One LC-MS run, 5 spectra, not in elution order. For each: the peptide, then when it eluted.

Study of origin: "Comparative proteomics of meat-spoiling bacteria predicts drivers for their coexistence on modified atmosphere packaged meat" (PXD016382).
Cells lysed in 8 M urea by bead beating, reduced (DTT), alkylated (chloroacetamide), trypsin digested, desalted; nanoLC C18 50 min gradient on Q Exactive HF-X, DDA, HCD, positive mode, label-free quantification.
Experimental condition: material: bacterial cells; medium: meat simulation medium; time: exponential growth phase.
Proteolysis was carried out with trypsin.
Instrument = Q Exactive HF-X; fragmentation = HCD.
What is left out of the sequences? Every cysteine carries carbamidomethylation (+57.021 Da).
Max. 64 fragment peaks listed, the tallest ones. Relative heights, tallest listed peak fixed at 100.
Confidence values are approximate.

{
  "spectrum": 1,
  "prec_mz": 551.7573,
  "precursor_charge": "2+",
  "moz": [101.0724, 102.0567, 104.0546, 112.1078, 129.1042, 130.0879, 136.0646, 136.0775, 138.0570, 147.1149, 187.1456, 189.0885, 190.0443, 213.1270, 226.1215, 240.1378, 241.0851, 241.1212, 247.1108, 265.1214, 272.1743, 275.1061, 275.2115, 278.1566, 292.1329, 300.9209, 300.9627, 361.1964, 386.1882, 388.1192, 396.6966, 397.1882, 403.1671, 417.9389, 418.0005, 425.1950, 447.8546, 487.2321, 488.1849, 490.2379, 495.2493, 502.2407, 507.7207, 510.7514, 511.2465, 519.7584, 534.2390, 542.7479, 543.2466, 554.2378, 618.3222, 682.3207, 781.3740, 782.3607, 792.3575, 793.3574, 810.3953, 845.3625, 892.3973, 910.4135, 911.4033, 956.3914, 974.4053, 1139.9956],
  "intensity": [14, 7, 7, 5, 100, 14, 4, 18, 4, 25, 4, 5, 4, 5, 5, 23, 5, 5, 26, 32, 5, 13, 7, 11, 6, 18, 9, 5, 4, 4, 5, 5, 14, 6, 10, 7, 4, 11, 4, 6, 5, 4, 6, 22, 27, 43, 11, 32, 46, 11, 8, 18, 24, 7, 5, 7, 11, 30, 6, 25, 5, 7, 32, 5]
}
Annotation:
y1 +K: 147.1149
y2 +M: 278.1566
y3 +M[Oxidation]: 425.1950
y4 +E: 554.2378
y6 +YQ: 845.3625
y7 +E: 974.4053
b7: 956.3914
y1-H2O: 129.1042
y1-NH3: 130.0879
y3-CH4SO: 361.1964
y4-CH4SO: 490.2379
y7-CH4SO: 910.4135
b2-H2O: 240.1378
b2-NH3: 241.1212
b7-CH4SO: 892.3973
prec-CH4SO^2+: 519.7584
prec-H2O^2+: 542.7479
prec-NH3^2+: 543.2466
immonium Q: 101.0724
immonium E: 102.0567
immonium M: 104.0546
immonium Y: 136.0775
Best hit: KEYQEM[Oxidation]MK
P(correct): 0.95
RT (min): 24.0

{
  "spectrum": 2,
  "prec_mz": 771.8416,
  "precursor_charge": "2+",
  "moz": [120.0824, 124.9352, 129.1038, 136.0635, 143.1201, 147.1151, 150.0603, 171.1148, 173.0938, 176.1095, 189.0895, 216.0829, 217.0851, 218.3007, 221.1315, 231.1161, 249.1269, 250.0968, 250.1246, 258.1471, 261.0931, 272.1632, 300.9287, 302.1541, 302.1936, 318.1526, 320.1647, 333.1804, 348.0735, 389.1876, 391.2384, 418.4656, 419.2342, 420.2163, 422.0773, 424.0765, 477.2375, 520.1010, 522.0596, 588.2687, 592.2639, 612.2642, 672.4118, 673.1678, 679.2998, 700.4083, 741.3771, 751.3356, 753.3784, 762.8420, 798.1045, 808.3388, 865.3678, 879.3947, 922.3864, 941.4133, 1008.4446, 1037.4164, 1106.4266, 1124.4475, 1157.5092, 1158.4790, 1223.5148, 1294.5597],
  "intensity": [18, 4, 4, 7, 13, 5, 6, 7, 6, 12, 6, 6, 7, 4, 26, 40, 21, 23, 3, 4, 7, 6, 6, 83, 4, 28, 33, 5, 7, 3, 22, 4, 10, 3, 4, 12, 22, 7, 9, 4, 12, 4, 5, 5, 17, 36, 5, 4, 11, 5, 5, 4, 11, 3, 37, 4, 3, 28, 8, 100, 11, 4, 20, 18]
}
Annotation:
y1 +K: 147.1151
y3 +GE: 333.1804
y4 +S: 420.2163
y5 +G: 477.2375
y6 +N[Deamidated]: 592.2639
y7 +S: 679.2998
y8 +E: 808.3388
y9 +G: 865.3678
y10 +G: 922.3864
y11 +D: 1037.4164
y12 +S: 1124.4475
y13 +V: 1223.5148
y13^2+: 612.2642
y14 +A: 1294.5597
b2 +FT: 249.1269
b3 +A: 320.1647
b4 +V: 419.2342
y1-H2O: 129.1038
y2-H2O: 258.1471
b2-H2O: 231.1161
b3-H2O: 302.1541
a2: 221.1315
a4: 391.2384
prec-H2O^2+: 762.8420
AV-CO internal: 143.1201
AV internal: 171.1148
TA internal: 173.0938
ES-CO internal: 189.0895
ES internal: 217.0851
TAV internal: 272.1632
immonium F: 120.0824
Best hit: FTAVSDGGESN[Deamidated]GSGEK
P(correct): 0.99
RT (min): 29.4

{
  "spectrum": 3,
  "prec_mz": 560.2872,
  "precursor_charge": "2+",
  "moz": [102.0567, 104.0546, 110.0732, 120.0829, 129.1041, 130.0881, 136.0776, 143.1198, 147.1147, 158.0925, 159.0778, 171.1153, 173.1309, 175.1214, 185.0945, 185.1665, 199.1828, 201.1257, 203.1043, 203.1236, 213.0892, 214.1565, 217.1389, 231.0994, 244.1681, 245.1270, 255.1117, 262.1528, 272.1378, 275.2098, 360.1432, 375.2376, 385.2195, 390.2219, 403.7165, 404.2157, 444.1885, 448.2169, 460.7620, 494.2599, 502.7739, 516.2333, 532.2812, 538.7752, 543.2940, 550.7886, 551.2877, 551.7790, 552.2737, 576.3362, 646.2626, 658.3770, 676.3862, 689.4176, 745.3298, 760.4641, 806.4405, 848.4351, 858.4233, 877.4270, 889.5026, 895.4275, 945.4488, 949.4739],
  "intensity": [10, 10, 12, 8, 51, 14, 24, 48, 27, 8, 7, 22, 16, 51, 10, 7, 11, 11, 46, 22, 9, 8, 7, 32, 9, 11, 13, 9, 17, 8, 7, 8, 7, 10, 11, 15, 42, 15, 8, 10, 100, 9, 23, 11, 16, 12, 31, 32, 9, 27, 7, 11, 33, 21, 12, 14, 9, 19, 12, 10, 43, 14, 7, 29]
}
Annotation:
y1 +R: 175.1214
y2 +S: 262.1528
y3 +I: 375.2376
y5 +W[Oxidation]V: 676.3862
y7 +GD: 848.4351
y8^2+ +R: 502.7739
b2 +DR: 272.1378
b4 +GD: 444.1885
b5 +W[Oxidation]: 646.2626
b6 +V: 745.3298
b7 +I: 858.4233
b8 +S: 945.4488
y1-NH3: 158.0925
y2-NH3: 245.1270
y5-H2O: 658.3770
y8-NH3^2+: 494.2599
b2-NH3: 255.1117
prec-H2O^2+: 551.2877
prec-NH3^2+: 551.7790
Best hit: DRGDW[Oxidation]VISR
P(correct): 0.90
RT (min): 35.0

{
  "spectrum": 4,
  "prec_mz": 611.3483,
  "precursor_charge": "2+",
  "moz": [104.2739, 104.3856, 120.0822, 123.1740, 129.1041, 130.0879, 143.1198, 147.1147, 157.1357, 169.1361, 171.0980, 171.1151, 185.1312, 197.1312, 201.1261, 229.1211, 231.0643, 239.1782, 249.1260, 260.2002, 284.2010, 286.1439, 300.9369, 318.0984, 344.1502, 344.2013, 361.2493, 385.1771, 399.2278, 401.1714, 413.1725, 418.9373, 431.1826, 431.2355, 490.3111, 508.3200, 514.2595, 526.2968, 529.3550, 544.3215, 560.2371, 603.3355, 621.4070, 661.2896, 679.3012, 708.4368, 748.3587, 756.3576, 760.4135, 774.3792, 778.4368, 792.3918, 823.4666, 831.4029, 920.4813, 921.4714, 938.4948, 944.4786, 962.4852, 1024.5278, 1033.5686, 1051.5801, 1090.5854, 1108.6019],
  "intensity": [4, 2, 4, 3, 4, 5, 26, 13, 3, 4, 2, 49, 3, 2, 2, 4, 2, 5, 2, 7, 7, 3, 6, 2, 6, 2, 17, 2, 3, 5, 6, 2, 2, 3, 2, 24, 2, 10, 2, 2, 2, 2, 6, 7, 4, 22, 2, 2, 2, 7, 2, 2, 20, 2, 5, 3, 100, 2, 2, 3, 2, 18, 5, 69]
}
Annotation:
y1 +K: 147.1147
y2 +I: 260.2002
y3 +T: 361.2493
y4 +F: 508.3200
y5 +I: 621.4070
y6 +S: 708.4368
y7 +D: 823.4666
y8 +N[Deamidated]: 938.4948
y9 +L: 1051.5801
y9^2+: 526.2968
y10 +G: 1108.6019
b2 +IG: 171.1151
b3 +L: 284.2010
b4 +N[Deamidated]: 399.2278
b5 +D: 514.2595
y1-H2O: 129.1041
y1-NH3: 130.0879
y4-H2O: 490.3111
y8-H2O: 920.4813
y8-NH3: 921.4714
y9-H2O: 1033.5686
y10-H2O: 1090.5854
b9-H2O: 944.4786
a2: 143.1198
SI internal: 201.1261
LN[Deamidated] internal: 229.1211
N[Deamidated]D internal: 231.0643
FT internal: 249.1260
GLN[Deamidated] internal: 286.1439
N[Deamidated]DS internal: 318.0984
LN[Deamidated]D internal: 344.1502
GLN[Deamidated]D internal: 401.1714
LN[Deamidated]DS internal: 431.1826
immonium F: 120.0822
Best hit: IGLN[Deamidated]DSIFTIK
P(correct): 0.99
RT (min): 58.3

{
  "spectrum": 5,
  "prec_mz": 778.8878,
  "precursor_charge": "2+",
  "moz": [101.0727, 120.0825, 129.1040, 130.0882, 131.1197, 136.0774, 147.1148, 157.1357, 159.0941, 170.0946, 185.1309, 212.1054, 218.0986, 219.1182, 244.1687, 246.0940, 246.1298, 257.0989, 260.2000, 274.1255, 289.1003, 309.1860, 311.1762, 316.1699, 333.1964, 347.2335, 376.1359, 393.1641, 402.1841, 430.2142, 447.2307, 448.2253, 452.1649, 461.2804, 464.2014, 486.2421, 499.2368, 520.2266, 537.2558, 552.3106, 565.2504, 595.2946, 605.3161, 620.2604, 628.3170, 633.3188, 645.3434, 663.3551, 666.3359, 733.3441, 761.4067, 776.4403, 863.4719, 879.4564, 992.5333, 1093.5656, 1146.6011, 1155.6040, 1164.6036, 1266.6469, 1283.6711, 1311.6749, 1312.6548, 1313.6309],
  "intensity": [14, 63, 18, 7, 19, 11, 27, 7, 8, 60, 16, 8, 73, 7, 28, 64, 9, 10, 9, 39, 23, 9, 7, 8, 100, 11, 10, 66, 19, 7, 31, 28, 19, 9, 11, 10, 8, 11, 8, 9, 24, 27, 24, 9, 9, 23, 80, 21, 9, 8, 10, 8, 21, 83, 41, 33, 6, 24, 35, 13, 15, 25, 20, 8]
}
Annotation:
y1 +K: 147.1148
y2 +I: 260.2000
y3 +S: 347.2335
y4 +N: 461.2804
y5 +W[Oxidation]: 663.3551
y6 +I: 776.4403
y7 +S: 863.4719
y9 +TE: 1093.5656
y10 +A: 1164.6036
y11 +F: 1311.6749
b2 +NM: 246.0940
b3 +F: 393.1641
b4 +A: 464.2014
b5 +T: 565.2504
y1-H2O: 129.1040
y1-NH3: 130.0882
y5-H2O: 645.3434
y10-H2O: 1146.6011
b3-NH3: 376.1359
a2: 218.0986
a5: 537.2558
IW[Oxidation] internal: 316.1699
IW[Oxidation]N internal: 430.2142
immonium F: 120.0825
immonium W: 159.0941
Best hit: NMFATESIW[Oxidation]NSIK
P(correct): 0.90
RT (min): 49.4